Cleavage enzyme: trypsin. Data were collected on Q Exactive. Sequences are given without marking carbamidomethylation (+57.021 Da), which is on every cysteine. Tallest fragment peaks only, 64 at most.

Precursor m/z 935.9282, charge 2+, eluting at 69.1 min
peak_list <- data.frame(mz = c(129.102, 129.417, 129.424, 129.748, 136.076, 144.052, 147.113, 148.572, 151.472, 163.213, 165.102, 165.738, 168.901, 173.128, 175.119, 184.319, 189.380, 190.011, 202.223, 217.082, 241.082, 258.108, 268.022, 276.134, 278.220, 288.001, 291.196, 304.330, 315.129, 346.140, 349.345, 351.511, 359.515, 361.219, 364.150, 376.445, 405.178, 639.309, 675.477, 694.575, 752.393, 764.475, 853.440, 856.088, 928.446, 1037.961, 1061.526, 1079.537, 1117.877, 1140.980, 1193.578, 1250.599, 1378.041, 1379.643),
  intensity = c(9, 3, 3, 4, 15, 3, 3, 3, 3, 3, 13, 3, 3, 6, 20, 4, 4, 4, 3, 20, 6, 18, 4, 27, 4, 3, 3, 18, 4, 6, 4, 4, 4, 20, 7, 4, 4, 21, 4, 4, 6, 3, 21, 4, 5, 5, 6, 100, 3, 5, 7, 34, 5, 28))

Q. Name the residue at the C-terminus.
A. Arginine, written R.

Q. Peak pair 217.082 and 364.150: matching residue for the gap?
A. The step is 147.068; phenylalanine (F) has residue mass 147.068 and matches it.

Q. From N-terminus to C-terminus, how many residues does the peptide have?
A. Its length is 16 residues.

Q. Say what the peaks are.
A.
175.12,y1
361.22,y3
639.31,y5
752.39,y6
853.44,y7
1079.54,y9
1193.58,y10
1250.60,y11
1379.64,y12
217.08,b2
364.15,b3
1061.53,y9-H2O
346.14,b3-H2O
258.11,QE internal
276.13,FQ internal
315.13,QEG internal
405.18,FQE internal
136.08,imm. Y

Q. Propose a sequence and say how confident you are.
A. {"TDFQEGNPETLYDSVR": "almost certain"}

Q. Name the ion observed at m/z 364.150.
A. It is b3 at m/z 364.150: the first 3 residues (TDF), charge 1+.